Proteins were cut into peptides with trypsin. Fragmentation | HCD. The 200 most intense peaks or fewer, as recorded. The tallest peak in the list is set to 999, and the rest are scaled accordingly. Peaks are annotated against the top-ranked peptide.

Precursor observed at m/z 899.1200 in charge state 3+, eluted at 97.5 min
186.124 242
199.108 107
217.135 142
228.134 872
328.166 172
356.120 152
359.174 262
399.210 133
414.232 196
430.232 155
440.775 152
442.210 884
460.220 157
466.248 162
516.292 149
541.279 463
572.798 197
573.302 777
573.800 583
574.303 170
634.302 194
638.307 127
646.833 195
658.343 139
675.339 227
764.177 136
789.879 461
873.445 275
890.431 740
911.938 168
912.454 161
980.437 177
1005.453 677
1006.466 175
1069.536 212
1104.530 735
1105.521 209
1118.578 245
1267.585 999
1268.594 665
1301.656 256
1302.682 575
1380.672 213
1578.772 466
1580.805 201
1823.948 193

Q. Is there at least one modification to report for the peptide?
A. Yes: carbamylation on the N-terminus.

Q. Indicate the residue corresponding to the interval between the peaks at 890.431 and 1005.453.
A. Observed 115.022, residue mass 115.027, matched to aspartate (D).

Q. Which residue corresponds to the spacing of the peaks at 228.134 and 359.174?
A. A residue mass of 131.040, that of methionine (M), matches the observed gap of 131.040.

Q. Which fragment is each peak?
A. 675.339: y_5; 890.431: y_7 +SQ; 1005.453: y_8 +D; 1104.530: y_9 +V; 1267.585: y_10 +Y; 634.302: y_10^2; 1380.672: y_11 +I; 1578.772: y_13 +PT; 789.879: y_13^2; 911.938: y_15^2 +PF; 1118.578: y_19^2; 228.134: b_2 +(carb)-AL; 359.174: b_3 +M; 460.220: b_4 +T; 873.445: b_8; 658.343: b_12^2; 442.210: b_4-18; 541.279: b_5-18; 186.124: int. GK; 199.108: int. PT; 414.232: int. VGKE; 1268.594: y_10 isotope

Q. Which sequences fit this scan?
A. (carb)-ALMTVGKEPFPTIYVDSQKENER (prob. 0.99)